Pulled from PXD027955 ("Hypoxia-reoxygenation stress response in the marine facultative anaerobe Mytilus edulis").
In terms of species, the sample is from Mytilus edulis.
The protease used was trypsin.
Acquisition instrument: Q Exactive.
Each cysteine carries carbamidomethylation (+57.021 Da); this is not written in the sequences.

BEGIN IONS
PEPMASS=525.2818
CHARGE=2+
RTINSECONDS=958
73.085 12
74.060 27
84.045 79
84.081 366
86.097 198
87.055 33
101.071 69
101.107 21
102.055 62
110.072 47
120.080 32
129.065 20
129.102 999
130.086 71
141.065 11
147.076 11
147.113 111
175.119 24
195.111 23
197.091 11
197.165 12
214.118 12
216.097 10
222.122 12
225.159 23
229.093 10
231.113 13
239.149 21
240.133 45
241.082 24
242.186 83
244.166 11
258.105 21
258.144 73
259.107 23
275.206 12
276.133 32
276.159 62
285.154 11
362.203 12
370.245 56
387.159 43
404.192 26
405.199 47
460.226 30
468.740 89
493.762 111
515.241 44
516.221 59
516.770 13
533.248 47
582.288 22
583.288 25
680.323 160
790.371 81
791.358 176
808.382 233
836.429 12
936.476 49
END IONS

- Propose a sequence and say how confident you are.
  LKQFQEEK (prob. 0.99)

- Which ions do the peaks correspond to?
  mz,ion
84.045,imm E-H2O
84.081,imm K-NH3
86.097,imm L/I
101.071,imm Q
101.107,imm K
102.055,imm E
120.080,imm F
129.102,y1-H2O
130.086,y1-NH3
147.113,y1
225.159,b2-NH3
242.186,b2
258.105,int QE
258.144,y2-H2O
276.133,int QF
276.159,y2
370.245,b3
404.192,int QFQ
405.199,y3
460.226,y7-NH3(2+)
468.740,y7(2+)
515.241,y4-H2O
516.770,parent-NH3(2+)
533.248,y4
680.323,y5
790.371,y6-H2O
791.358,y6-NH3
808.382,y6
936.476,y7

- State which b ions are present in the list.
  b2 and b3.

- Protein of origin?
  YCS4 (MEDL_4123, A0A8S3Q3H2), residues 775 to 782; number of other genes with the same peptide: 3.